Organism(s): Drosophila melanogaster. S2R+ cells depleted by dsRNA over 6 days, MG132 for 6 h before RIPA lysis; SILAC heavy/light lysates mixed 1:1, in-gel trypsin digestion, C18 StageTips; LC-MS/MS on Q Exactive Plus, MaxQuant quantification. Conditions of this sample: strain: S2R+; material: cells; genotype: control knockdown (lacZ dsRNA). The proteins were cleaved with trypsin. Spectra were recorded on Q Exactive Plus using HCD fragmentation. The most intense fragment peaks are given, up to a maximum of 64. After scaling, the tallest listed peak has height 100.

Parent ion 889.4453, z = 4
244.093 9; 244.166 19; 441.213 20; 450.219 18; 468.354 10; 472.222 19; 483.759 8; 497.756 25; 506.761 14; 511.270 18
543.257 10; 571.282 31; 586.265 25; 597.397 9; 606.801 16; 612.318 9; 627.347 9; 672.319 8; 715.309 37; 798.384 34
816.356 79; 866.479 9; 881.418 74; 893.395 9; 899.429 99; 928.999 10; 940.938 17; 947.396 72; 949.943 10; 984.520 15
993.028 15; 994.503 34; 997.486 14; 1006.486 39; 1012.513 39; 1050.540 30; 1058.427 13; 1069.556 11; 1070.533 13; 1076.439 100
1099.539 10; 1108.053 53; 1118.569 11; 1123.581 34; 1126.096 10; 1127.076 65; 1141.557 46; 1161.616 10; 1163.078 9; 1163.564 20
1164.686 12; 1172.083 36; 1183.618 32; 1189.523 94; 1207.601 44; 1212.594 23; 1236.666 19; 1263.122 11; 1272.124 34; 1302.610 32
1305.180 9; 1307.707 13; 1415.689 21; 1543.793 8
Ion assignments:
244.166  y2 +PK
472.222  y3 +C(nem)
586.265  y4 +N
715.309  y5 +E
816.356  y6 +T
947.396  y7 +M
1076.439  y8 +E
1189.523  y9 +I
1302.610  y10 +L
1415.689  y11 +L
1543.793  y12 +K
928.999  y15^2+ +SLL
993.028  y16^2+ +Q
1050.540  y17^2+ +D
1108.053  y18^2+ +D
1172.083  y19^2+ +Q
1207.601  y20^2+ +A
1272.124  y21^2+ +E
511.270  b4
612.318  b5 +T
798.384  b7 +GE
899.429  b8 +T
450.219  b8^2+
1012.513  b9 +I
506.761  b9^2+
1141.557  b10 +E
571.282  b10^2+
1212.594  b11 +A
606.801  b11^2+
893.395  b16^2+
949.943  b17^2+ +L
1006.486  b18^2+ +L
1070.533  b19^2+ +K
1127.076  b20^2+ +L
1183.618  b21^2+ +L
1058.427  y8-H2O
984.520  y16-NH3^2+
1099.539  y18-NH3^2+
1163.078  y19-H2O^2+
1163.564  y19-NH3^2+
1263.122  y21-H2O^2+
881.418  b8-H2O
441.213  b8-H2O^2+
994.503  b9-H2O
497.756  b9-H2O^2+
940.938  b17-H2O^2+
997.486  b18-H2O^2+
1118.569  b20-NH3^2+
244.093  internal QD
468.354  internal LLKL
Possible identities:
  M(ox)IHITGETIEAQDDQSLLKLLIEMTENC(nem)PK: firm, 99%
Elemental formula: C152H252N38O53S3 | Theoretical neutral mass: 3553.7354 Da | Error: +4.7 ppm | Explained intensity: 90% | Protein: FI07923p (Karybeta3, Q9VN44) | Residues whose order the peaks leave open: M1-I4, G6-E7, P29-K30